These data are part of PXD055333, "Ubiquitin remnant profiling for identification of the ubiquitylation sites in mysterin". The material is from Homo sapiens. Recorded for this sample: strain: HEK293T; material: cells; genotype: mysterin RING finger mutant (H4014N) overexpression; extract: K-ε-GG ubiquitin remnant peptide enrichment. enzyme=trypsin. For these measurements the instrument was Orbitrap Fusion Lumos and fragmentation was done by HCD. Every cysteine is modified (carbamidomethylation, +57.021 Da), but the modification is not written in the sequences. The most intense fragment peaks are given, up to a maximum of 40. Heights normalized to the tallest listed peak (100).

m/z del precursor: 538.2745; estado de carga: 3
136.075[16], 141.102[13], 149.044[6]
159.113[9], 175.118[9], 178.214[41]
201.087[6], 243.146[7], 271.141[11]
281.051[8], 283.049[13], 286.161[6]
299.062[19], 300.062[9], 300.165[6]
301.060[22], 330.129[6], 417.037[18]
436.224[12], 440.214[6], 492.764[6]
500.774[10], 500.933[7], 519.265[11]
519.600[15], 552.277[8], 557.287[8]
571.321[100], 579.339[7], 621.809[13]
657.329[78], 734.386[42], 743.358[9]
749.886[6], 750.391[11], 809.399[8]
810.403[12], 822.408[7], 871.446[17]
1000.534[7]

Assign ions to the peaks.
571.321 = y(5) | 657.329 = y(11)(2+) | 734.386 = y(6) | 871.446 = y(7) | 136.075 = imm(Y) | 519.600 = y(12)(3+) iso1 | 621.809 = y(10)(2+) | 436.224 = y(7)(2+) | 519.265 = y(12)(3+) | 175.118 = y(1) | 557.287 = y(9)(2+) | 201.087 = internal AE | 300.165 = b(2) | 286.161 = y(5)(2+) | 440.214 = b(7)(2+) | 492.764 = y(8)(2+) | 330.129 = internal AEE

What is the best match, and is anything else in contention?
GK[GG]AEELHYPLGER
Est. probability: 99%